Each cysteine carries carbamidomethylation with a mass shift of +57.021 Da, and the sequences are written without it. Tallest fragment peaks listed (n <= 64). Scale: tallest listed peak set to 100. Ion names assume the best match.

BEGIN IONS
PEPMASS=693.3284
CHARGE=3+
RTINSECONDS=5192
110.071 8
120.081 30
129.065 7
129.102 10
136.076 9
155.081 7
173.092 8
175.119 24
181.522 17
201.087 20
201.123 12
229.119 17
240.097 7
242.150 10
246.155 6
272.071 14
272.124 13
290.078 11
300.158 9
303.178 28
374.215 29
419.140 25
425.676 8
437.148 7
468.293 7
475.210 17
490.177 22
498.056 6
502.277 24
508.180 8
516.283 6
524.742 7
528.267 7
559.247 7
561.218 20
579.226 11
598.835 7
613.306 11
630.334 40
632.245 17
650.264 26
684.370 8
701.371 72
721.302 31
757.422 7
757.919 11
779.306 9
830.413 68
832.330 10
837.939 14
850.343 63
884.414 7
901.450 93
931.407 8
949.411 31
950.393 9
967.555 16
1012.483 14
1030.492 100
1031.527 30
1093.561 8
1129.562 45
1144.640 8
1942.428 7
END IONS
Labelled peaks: 175.119 is y1 +R | 246.155 is y2 +A | 303.178 is y3 +G | 374.215 is y4 +A | 502.277 is y5 +Q | 630.334 is y6 +Q | 701.371 is y7 +A | 830.413 is y8 +E | 901.450 is y9 +A | 1030.492 is y10 +E | 1129.562 is y11 +V | 290.078 is b2 +EC | 437.148 is b3 +F | 579.226 is b5 +AA | 650.264 is b6 +A | 721.302 is b7 +A | 850.343 is b8 +E | 949.411 is b9 +V | 613.306 is y6-NH3 | 1012.483 is y10-H2O | 272.071 is b2-H2O | 419.140 is b3-H2O | 490.177 is b4-H2O | 561.218 is b5-H2O | 632.245 is b6-H2O | 832.330 is b8-H2O | 931.407 is b9-H2O | 129.065 is int. AG | 173.092 is int. AE-CO | 201.087 is int. AE | 201.123 is int. EV-CO | 229.119 is int. EV | 272.124 is int. AAE | 300.158 is int. AEV | 120.081 is immonium F
Assignment: ECFAAAAEVVEAEAQQAGAR - very strong
Monoisotopic mass: 2076.9535 Da
Precursor error: +4.8 ppm
Explained intensity: 77%
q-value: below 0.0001
Stretches of unproven order: E1-C2

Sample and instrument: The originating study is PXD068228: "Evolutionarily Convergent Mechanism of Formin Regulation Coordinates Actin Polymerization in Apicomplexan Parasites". The specimen is from Toxoplasma gondii ME49. The study asks how formin 1 (FRM1) in Toxoplasma gondii is positioned at the parasite apex and regulated during the switch from intracellular replication to motility. Proteins bound to beads, likely co-purifying with FRM1, were identified by mass spectrometry; this revealed a complex with a protein methyltransferase. Recorded for this sample: strain: ME49; extract: in-gel tryptic digest. The digestion used trypsin. Instrument of acquisition: Orbitrap Eclipse.